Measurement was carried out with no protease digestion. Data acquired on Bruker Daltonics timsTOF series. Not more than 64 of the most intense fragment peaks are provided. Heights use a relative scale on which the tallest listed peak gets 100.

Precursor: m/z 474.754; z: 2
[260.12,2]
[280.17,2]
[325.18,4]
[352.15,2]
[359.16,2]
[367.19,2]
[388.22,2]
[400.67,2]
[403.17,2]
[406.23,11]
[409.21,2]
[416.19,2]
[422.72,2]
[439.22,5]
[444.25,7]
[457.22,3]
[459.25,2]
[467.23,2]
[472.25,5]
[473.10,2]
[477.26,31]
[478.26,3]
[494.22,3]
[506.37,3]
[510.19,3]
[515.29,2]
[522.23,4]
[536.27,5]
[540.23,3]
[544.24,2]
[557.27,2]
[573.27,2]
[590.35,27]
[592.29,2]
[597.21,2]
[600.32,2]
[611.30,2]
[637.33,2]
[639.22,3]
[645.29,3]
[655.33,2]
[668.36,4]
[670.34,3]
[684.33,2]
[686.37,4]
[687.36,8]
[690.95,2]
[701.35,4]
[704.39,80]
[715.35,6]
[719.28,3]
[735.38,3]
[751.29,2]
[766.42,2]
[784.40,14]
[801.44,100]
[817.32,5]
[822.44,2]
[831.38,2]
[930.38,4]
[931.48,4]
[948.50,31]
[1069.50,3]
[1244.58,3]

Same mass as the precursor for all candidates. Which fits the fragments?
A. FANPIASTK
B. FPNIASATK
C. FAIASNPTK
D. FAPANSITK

FPNIASATK, listed as B. Matched ions (b and y): 3 for A, 8 for B, 3 for C and 2 for D.

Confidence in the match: confident, 99%
Matched peaks:
260.12 → int. SAT
325.18 → int. PNI
359.16 → b3
388.22 → y4-H2O
406.23 → y4
444.25 → a4
459.25 → y5-H2O
472.25 → b4
477.26 → y5
590.35 → y6
684.33 → b7-NH3
686.37 → y7-H2O
687.36 → y7-NH3
701.35 → b7
704.39 → y7
784.40 → b8-H2O
801.44 → y8
948.50 → prec